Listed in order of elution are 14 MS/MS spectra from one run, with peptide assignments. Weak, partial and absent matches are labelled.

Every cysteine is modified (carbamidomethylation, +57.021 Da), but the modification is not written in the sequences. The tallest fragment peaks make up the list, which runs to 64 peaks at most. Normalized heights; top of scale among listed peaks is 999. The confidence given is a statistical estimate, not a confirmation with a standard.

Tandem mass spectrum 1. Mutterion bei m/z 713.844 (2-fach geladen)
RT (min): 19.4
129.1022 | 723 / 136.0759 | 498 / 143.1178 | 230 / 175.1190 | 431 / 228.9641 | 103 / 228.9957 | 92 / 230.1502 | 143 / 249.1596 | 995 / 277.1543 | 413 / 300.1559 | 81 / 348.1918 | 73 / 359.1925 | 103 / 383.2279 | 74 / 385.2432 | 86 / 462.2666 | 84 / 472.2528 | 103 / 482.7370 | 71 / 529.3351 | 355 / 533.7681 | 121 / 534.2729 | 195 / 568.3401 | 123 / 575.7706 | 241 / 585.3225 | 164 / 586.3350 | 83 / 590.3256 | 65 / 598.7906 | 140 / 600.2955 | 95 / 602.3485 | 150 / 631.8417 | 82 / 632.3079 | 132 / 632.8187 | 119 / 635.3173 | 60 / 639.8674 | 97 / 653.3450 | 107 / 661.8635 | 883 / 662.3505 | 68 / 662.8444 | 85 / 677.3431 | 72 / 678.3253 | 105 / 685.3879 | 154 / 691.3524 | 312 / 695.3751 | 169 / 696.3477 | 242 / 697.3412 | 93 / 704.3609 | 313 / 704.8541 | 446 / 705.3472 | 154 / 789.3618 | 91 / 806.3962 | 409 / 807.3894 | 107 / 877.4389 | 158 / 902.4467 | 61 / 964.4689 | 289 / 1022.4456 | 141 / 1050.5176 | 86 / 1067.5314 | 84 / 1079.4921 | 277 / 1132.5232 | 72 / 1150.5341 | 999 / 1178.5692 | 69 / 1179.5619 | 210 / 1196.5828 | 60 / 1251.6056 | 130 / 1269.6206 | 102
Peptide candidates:
- YIADSASEEASRK (confidence 0.99)
Measured neutral mass: 1425.673 Da
Annotation: 590.33 = y5; 806.40 = y7; 877.44 = y8; 964.47 = y9; 482.74 = y9^2; 1079.49 = y10; 1150.53 = y11; 575.77 = y11^2; 632.31 = y12^2; 277.15 = b2; 348.19 = b3; 129.10 = y1-H2O; 1132.52 = y11-H2O; 249.16 = a2; 300.16 = internal IAD; 136.08 = imm. Y

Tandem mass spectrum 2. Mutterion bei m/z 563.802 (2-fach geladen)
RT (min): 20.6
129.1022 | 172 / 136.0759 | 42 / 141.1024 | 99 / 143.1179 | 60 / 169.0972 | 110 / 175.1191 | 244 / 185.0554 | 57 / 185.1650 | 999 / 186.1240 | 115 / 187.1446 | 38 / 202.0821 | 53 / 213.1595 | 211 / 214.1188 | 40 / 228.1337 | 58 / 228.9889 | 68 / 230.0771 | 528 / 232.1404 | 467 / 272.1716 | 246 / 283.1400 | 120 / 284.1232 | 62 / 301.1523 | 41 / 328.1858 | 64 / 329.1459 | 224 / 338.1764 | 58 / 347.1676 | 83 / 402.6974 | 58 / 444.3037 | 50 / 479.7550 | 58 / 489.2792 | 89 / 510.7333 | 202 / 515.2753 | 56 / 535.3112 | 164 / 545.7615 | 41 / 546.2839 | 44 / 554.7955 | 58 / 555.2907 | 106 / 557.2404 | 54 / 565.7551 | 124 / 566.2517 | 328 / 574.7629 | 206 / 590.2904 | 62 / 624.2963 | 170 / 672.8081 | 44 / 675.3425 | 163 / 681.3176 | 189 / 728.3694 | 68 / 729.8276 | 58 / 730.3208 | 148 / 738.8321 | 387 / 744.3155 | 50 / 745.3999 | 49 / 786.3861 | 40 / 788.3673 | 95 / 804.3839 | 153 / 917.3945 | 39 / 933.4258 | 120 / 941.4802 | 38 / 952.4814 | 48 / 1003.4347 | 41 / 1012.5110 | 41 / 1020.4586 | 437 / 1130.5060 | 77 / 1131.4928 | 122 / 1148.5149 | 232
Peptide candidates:
- PANVGEDLRR (confidence 0.85)
- another sequence or form (confidence 0.15)
Measured neutral mass: 1125.589 Da
Annotation: 175.12 = y1; 444.30 = y3; 745.40 = y6; 479.76 = y8^2; 515.28 = y9^2; 169.10 = b2; 283.14 = b3; 952.48 = b9; 728.37 = y6-NH3; 941.48 = y8-NH3; 1012.51 = y9-NH3; 141.10 = a2; 554.80 = precursor-H2O^2; 555.29 = precursor-NH3^2

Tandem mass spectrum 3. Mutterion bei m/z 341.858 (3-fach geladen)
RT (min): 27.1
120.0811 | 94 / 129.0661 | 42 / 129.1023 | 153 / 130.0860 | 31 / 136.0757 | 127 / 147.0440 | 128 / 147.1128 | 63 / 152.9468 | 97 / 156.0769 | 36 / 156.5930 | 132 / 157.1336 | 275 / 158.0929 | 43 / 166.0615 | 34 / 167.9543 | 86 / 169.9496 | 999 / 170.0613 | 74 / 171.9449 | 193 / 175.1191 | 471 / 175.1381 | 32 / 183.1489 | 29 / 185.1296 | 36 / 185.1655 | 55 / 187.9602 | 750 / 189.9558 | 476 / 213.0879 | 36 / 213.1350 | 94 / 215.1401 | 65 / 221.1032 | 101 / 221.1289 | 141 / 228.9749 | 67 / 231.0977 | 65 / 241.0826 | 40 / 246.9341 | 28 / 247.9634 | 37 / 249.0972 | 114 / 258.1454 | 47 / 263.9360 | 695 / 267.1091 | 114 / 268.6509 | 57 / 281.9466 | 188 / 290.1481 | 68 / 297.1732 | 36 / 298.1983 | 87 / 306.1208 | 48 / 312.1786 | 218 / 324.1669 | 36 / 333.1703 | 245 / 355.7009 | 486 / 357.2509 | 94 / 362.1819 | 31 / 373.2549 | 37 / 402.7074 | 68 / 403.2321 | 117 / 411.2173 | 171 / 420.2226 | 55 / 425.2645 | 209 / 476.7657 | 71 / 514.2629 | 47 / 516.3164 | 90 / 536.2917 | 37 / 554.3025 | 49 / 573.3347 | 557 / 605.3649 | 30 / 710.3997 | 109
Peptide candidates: not identified
Measured neutral mass: 1022.552 Da

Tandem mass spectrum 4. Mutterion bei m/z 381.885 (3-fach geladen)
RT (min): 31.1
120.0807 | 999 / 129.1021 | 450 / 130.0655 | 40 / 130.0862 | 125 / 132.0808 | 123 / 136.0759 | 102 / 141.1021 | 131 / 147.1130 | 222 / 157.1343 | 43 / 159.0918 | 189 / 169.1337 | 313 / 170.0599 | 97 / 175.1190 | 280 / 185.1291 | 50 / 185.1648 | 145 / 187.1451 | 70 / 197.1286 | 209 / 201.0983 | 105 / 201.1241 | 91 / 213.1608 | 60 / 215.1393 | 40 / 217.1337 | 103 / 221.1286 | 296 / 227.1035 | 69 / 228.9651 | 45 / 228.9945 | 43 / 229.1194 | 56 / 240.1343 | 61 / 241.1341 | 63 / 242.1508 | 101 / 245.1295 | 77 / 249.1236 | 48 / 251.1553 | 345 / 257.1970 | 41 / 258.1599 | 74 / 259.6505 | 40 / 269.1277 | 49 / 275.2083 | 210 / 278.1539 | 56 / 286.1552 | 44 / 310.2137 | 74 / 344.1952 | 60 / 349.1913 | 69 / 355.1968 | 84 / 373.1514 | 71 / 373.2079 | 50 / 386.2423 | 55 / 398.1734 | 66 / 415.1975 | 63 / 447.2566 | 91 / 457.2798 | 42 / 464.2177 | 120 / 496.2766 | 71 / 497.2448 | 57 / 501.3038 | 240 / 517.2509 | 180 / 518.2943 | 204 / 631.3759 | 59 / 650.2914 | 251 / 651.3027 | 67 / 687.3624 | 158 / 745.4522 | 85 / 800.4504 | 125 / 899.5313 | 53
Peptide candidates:
- FPVIADPEKK (confidence 0.99)
Measured neutral mass: 1142.633 Da
Annotation: 147.11 = y1; 275.21 = y2; 501.30 = y4; 251.16 = y4^2; 687.36 = y6; 800.45 = y7; 899.53 = y8; 245.13 = b2; 344.20 = b3; 457.28 = b4; 129.10 = y1-H2O; 130.09 = y1-NH3; 257.20 = y2-H2O; 386.24 = y3-H2O; 242.15 = y4-H2O^2; 217.13 = a2; 310.21 = internal PVI; 355.20 = internal PEK; 496.28 = internal PVIAD; 120.08 = imm. F

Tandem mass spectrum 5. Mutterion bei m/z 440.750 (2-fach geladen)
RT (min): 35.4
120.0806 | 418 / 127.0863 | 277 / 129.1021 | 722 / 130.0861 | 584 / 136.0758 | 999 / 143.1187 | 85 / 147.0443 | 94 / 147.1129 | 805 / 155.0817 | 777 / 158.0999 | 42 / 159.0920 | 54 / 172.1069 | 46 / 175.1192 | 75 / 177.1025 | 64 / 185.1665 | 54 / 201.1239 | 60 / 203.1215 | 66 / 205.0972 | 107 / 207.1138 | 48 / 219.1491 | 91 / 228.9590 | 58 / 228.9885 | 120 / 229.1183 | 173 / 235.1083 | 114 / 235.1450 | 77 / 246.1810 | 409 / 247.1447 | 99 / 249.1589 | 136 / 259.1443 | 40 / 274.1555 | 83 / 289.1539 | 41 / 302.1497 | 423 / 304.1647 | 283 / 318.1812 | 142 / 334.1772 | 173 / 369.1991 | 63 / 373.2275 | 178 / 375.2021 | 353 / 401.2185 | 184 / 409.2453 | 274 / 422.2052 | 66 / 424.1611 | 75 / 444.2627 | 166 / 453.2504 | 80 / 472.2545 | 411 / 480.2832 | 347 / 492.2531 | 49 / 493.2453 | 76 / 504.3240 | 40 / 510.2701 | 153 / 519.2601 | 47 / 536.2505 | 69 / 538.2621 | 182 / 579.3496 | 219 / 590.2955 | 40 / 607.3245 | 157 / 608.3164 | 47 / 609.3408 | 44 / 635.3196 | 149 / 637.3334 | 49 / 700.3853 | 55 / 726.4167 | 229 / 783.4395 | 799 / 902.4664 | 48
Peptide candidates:
- PGFVAYVK (confidence 0.99)
Measured neutral mass: 879.485 Da
Annotation: 147.11 = y1; 246.18 = y2; 409.25 = y3; 480.28 = y4; 579.35 = y5; 726.42 = y6; 783.44 = y7; 155.08 = b2; 302.15 = b3; 401.22 = b4; 472.25 = b5; 635.32 = b6; 129.10 = y1-H2O; 130.09 = y1-NH3; 127.09 = a2; 274.16 = a3; 444.26 = a5; 607.32 = a6; 177.10 = internal GF-CO; 205.10 = internal GF; 207.11 = internal AY-CO; 219.15 = internal FV-CO; 235.11 = internal AY; 247.14 = internal FV; 304.16 = internal GFV; 318.18 = internal FVA; 334.18 = internal VAY; 375.20 = internal GFVA; 120.08 = imm. F; 136.08 = imm. Y

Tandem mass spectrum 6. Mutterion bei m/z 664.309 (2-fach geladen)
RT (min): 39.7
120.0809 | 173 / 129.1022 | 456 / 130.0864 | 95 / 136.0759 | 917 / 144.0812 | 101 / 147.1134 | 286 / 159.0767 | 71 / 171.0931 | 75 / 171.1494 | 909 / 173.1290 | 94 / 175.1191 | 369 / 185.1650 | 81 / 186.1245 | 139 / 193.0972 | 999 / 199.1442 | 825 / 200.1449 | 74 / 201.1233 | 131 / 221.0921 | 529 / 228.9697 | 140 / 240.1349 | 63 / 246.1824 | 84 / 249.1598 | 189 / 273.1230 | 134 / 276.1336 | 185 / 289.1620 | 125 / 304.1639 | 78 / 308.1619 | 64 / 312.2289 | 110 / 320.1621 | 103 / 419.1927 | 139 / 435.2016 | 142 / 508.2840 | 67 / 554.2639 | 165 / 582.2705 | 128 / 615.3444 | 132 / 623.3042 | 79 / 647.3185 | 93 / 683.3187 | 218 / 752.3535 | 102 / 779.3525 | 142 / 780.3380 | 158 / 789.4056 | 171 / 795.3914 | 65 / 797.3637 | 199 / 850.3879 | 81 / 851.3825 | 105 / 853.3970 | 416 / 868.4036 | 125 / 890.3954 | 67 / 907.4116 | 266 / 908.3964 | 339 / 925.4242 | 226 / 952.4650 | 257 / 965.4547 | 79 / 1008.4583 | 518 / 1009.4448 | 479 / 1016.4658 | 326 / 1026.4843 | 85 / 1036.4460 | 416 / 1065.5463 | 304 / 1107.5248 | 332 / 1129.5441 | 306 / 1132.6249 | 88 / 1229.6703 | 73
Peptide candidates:
- GYVT(-18.01)GANTFMER (confidence 0.90)
Measured neutral mass: 1326.603 Da
Annotation: 175.12 = y1; 304.16 = y2; 435.20 = y3; 582.27 = y4; 683.32 = y5; 797.36 = y6; 868.40 = y7; 925.42 = y8; 1008.46 = y9; 1107.52 = y10; 554.26 = y10^2; 221.09 = b2; 320.16 = b3; 779.35 = y6-H2O; 780.34 = y6-NH3; 850.39 = y7-H2O; 851.38 = y7-NH3; 907.41 = y8-H2O; 908.40 = y8-NH3; 193.10 = a2; 240.13 = internal VT(-18.01)G; 120.08 = imm. F; 136.08 = imm. Y

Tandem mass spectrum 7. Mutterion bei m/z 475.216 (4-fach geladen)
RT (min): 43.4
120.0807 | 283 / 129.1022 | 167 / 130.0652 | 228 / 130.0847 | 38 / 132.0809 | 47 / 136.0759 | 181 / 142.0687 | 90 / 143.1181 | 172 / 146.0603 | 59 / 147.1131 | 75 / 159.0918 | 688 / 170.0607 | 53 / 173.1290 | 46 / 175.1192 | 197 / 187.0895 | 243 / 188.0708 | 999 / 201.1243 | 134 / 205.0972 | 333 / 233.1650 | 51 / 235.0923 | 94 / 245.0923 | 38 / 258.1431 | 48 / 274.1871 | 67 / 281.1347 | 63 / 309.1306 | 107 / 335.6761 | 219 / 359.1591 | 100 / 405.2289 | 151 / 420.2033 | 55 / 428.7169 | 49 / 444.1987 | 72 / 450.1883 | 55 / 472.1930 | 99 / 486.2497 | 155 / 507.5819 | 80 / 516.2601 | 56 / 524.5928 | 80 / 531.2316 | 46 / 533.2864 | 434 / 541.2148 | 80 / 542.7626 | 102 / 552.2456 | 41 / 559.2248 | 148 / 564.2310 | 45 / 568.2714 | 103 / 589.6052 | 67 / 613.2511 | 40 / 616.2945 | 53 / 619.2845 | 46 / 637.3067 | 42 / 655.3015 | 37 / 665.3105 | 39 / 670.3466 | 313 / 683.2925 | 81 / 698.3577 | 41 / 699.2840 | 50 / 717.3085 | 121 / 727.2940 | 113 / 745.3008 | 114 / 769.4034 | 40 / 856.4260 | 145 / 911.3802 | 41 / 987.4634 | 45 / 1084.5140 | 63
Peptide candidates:
- M(+15.99)MDMK(+14.02)FPMWHQMVR (confidence 0.30)
- MMDM(+15.99)K(+14.02)FPMWHQMVR (confidence 0.25)
- MM(+15.99)DMK(+14.02)FPMWHQMVR (confidence 0.20)
- MMD(+14.02)M(+15.99)KFPMWHQMVR (confidence 0.15)
The doubt is over which residue is modified.
Measured neutral mass: 1896.835 Da
Annotation for the leading candidate: 175.12 = y1; 274.19 = y2; 405.23 = y3; 533.29 = y4; 670.35 = y5; 335.68 = y5^2; 856.43 = y6; 428.72 = y6^2; 987.46 = y7; 1084.51 = y8; 542.76 = y8^2; 616.29 = y9^2; 911.38 = b7; 683.29 = b10^2; 516.26 = y4-NH3; 420.20 = y6-NH3^2; 120.08 = imm. F; 159.09 = imm. W

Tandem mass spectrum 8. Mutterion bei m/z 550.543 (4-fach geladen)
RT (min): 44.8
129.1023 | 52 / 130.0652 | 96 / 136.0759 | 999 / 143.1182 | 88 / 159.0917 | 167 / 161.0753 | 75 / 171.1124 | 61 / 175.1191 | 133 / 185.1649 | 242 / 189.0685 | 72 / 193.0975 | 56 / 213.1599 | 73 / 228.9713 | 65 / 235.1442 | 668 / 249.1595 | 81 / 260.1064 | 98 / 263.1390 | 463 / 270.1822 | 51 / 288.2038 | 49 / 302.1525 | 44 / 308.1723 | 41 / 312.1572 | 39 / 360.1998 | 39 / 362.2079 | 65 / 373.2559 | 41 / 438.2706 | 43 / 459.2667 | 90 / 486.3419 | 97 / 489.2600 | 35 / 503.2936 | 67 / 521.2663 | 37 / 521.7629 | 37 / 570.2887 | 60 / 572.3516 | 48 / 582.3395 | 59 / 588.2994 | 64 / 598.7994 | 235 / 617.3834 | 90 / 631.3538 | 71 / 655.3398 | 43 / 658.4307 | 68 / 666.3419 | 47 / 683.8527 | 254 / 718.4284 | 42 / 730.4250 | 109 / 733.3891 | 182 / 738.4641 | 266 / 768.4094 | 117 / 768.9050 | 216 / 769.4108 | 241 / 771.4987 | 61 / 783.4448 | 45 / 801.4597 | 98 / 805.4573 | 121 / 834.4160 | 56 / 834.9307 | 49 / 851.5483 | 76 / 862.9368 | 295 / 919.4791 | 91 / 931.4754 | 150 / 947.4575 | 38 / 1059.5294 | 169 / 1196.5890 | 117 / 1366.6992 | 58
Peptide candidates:
- VYVLGMAVGIHQYHQS(+27.99)QLK (confidence 0.80)
- another sequence or form (confidence 0.20)
Measured neutral mass: 2198.143 Da
Annotation: 768.41 = y6; 931.48 = y7; 1059.53 = y8; 1196.59 = y9; 598.80 = y9^2; 655.34 = y10^2; 1366.70 = y11; 683.85 = y11^2; 733.39 = y12^2; 489.26 = y12^3; 768.91 = y13^2; 862.94 = y15^2; 919.48 = y16^2; 263.14 = b2; 362.21 = b3; 129.10 = y1-H2O; 521.27 = y8-H2O^2; 235.14 = a2; 143.12 = internal LG-CO; 161.08 = internal GM-CO; 171.11 = internal LG; 185.16 = internal VL-CO; 189.07 = internal GM; 213.16 = internal VL; 260.11 = internal GMA; 270.18 = internal VLG; 308.17 = internal GIH; 136.08 = imm. Y; 521.76 = y8-H2O^2 M+1; 769.41 = y13^2 M+1

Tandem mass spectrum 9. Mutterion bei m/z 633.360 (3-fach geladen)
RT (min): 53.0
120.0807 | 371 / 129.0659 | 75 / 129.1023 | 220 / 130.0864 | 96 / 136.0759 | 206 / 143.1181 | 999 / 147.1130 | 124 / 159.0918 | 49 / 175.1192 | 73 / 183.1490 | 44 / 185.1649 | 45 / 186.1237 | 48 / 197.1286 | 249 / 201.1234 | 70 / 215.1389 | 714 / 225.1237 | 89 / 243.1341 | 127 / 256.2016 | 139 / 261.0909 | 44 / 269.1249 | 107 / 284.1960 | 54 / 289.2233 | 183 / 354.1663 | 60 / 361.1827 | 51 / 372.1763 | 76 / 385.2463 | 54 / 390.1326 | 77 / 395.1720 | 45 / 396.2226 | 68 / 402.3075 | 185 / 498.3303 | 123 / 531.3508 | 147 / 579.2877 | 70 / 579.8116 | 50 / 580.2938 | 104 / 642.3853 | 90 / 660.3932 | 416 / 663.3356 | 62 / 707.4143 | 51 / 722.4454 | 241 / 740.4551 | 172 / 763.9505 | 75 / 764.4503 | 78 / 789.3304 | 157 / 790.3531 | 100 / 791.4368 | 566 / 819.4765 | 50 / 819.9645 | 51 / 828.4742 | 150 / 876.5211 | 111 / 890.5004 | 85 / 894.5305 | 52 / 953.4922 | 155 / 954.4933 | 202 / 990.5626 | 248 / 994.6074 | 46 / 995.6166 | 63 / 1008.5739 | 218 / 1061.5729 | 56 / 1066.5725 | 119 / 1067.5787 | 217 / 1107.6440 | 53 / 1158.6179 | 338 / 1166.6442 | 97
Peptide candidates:
- EIEIK(+14.02)IPGNVMEEIK(+14.02)K (confidence 0.85)
- another sequence or form (confidence 0.15)
Measured neutral mass: 1897.058 Da
Annotation: 147.11 = y1; 289.22 = y2; 402.31 = y3; 531.35 = y4; 660.39 = y5; 791.44 = y6; 396.22 = y6^2; 890.50 = y7; 1061.57 = y9; 1158.62 = y10; 579.81 = y10^2; 707.41 = y12^2; 763.95 = y13^2; 828.47 = y14^2; 243.13 = b2; 372.18 = b3; 740.46 = b6; 894.53 = b8; 1008.57 = b9; 1107.64 = b10; 129.10 = y1-H2O; 130.09 = y1-NH3; 642.39 = y5-H2O; 819.48 = y14-H2O^2; 819.96 = y14-NH3^2; 225.12 = b2-H2O; 354.17 = b3-H2O; 722.45 = b6-H2O; 876.52 = b8-H2O; 990.56 = b9-H2O; 215.14 = a2; 256.20 = internal IK(+14.02); 261.09 = internal ME; 269.12 = internal PGN; 385.25 = internal EIK(+14.02); 390.13 = internal MEE; 498.33 = internal IEIK(+14.02); 764.45 = y13^2 M+1

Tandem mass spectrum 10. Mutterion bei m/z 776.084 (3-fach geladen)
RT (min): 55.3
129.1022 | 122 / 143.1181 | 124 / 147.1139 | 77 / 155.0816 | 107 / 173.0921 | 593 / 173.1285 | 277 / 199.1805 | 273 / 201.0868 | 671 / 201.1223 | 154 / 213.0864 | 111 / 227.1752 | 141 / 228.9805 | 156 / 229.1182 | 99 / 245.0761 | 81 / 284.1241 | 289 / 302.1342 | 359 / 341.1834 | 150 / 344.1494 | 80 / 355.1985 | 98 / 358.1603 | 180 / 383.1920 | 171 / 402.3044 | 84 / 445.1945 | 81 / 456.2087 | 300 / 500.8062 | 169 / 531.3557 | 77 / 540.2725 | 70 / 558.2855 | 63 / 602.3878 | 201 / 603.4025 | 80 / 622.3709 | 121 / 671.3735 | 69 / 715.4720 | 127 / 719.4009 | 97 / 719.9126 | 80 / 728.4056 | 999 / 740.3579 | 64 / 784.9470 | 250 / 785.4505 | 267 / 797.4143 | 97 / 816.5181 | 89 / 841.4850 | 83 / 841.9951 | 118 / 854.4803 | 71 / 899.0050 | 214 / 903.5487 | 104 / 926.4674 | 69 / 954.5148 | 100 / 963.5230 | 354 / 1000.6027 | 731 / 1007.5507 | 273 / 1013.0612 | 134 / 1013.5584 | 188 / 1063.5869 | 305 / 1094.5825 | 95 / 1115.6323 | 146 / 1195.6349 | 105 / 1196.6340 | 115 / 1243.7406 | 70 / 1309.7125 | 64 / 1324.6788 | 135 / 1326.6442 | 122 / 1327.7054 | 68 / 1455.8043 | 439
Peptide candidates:
- AETLEDLLPDKDPSSLAEK(+14.02)LK (confidence 0.35)
- another sequence or form (confidence 0.65)
Measured neutral mass: 2325.230 Da
Annotation: 147.11 = y1; 402.30 = y3; 531.36 = y4; 602.39 = y5; 715.47 = y6; 1013.06 = y18^2; 1063.59 = y19^2; 201.09 = b2; 302.13 = b3; 129.10 = y1-H2O; 1327.71 = y12-NH3; 284.12 = b3-H2O; 173.09 = a2; 341.18 = internal PDK; 358.16 = internal LED; 456.21 = internal PDKD; 1013.56 = y18^2 M+1

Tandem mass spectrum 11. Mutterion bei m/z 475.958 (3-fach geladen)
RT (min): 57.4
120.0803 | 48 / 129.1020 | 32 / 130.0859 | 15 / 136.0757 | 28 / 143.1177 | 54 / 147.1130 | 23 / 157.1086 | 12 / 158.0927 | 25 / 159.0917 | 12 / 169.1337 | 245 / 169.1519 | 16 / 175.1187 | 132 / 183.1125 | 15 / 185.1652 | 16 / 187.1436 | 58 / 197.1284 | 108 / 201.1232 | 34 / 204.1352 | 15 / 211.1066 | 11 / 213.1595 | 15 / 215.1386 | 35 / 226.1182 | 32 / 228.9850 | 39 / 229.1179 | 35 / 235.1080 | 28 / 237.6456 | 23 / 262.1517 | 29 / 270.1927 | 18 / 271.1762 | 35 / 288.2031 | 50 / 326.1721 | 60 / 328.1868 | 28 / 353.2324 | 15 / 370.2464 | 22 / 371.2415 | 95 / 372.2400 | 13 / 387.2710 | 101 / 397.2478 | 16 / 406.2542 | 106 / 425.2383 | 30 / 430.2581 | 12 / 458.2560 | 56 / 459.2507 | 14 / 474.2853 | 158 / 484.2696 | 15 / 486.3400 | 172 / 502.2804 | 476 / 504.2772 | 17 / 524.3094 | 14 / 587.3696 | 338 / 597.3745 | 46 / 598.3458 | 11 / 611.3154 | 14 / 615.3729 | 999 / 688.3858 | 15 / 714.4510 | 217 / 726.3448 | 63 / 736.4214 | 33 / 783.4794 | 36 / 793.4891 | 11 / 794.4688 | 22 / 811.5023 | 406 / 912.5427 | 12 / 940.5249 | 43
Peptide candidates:
- R(+14.02)LAM(+15.99)IPVEVVLR (confidence 0.70)
- another sequence or form (confidence 0.30)
Measured neutral mass: 1424.852 Da
Annotation: 175.12 = y1; 288.20 = y2; 387.27 = y3; 486.34 = y4; 714.45 = y6; 811.50 = y7; 502.28 = b4; 940.52 = b8; 157.11 = y1-H2O; 158.09 = y1-NH3; 270.19 = y2-H2O; 271.18 = y2-NH3; 370.25 = y3-NH3; 597.37 = y5-H2O; 484.27 = b4-H2O; 474.29 = a4; 169.13 = internal PV-CO; 185.17 = internal VL-CO; 197.13 = internal PV; 201.12 = internal VE-CO; 211.11 = internal VE-H2O; 213.16 = internal VL; 229.12 = internal VE; 326.17 = internal PVE; 328.19 = internal VEV; 425.24 = internal PVEV; 524.31 = internal PVEVV

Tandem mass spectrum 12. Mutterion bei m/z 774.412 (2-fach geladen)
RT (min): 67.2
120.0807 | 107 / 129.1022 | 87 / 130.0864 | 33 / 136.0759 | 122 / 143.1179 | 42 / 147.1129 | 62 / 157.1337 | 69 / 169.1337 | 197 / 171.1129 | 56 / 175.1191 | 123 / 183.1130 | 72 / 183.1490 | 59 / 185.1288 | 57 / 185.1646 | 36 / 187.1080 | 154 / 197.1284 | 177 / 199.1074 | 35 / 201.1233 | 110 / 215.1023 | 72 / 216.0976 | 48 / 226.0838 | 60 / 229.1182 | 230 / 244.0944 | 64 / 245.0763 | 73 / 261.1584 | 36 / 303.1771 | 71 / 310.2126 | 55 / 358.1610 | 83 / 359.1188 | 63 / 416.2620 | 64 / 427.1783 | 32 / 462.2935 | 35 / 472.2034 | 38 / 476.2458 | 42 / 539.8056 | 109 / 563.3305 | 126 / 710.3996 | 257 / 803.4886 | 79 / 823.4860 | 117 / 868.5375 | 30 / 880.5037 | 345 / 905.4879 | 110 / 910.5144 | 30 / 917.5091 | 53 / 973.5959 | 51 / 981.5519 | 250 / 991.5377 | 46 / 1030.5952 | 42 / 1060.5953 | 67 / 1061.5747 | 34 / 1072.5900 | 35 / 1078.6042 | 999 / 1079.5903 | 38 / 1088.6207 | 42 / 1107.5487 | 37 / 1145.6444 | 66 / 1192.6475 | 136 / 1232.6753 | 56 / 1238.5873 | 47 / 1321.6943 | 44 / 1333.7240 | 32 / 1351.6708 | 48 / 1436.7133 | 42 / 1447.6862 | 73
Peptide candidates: no confident match
Measured neutral mass: 1546.809 Da

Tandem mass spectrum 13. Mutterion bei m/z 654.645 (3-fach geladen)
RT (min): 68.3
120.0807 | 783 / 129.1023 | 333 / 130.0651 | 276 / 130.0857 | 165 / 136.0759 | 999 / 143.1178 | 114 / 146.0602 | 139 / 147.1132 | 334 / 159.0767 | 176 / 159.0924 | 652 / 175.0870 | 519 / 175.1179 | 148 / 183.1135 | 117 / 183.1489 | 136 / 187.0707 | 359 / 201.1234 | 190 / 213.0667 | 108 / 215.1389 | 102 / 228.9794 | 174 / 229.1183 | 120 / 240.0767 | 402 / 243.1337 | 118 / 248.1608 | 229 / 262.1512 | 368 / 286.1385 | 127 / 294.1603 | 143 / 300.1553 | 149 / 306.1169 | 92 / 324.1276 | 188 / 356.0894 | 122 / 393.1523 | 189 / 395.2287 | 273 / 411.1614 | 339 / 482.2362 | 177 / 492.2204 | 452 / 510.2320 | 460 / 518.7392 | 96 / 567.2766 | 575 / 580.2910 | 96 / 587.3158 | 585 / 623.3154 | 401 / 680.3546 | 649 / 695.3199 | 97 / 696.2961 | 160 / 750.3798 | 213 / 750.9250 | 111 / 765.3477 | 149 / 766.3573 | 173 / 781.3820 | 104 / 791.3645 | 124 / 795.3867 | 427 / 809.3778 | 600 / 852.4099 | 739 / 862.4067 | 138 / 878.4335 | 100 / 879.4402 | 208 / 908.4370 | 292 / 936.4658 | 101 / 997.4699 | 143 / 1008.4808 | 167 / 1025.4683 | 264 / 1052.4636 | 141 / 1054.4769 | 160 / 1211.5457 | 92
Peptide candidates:
- DLRNEFSYWYPLDSR as its M+1 isotope (confidence 0.99)
Measured neutral mass: 1960.913 Da (M+1 peak)
Annotation: 175.12 = y1; 262.15 = y2; 587.32 = y5; 294.16 = y5^2; 750.38 = y6; 936.47 = y7; 229.12 = b2; 862.41 = b7; 1025.47 = b8; 1211.55 = b9; 482.24 = b4-NH3; 201.12 = a2; 997.47 = a8; 120.08 = imm. F; 136.08 = imm. Y; 159.09 = imm. W

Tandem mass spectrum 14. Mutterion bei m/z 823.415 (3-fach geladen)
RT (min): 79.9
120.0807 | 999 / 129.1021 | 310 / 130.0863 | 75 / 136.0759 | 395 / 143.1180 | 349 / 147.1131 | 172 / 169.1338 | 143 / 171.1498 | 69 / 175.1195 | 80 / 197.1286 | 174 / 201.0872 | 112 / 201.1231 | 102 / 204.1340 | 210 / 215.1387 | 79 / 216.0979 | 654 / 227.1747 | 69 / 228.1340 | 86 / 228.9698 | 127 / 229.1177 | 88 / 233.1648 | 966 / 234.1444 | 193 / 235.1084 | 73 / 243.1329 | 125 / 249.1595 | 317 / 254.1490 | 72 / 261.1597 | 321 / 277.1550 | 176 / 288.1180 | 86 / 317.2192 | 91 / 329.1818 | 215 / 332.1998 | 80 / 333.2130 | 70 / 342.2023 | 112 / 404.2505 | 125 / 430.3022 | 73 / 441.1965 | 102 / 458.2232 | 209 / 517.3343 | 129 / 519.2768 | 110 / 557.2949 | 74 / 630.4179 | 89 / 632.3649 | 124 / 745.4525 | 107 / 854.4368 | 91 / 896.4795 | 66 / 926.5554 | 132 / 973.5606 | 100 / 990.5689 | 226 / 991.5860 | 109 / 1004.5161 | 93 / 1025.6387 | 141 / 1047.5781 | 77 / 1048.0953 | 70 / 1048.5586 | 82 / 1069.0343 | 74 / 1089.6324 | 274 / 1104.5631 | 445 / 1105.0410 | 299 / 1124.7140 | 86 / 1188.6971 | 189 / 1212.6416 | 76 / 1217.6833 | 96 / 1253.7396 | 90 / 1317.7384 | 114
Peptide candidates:
- FIAESEAEMN(+0.98)KIMDIIIDAVSK (confidence 0.90)
Measured neutral mass: 2467.223 Da
Annotation: 147.11 = y1; 234.14 = y2; 333.21 = y3; 404.25 = y4; 519.28 = y5; 632.36 = y6; 745.45 = y7; 973.56 = y9; 1217.68 = y11; 896.48 = y16^2; 1004.52 = y18^2; 1069.03 = y19^2; 1104.56 = y20^2; 261.16 = b2; 332.20 = b3; 129.10 = y1-H2O; 130.09 = y1-NH3; 233.16 = a2; 288.12 = internal AES; 342.20 = internal DII; 120.08 = imm. F

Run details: Experimental condition: organism: Metallosphaera javensis; material: whole cells; treatment: none (host monoculture). Protein digestion was performed with trypsin. How were the spectra acquired? On Orbitrap Exploris 480, using HCD.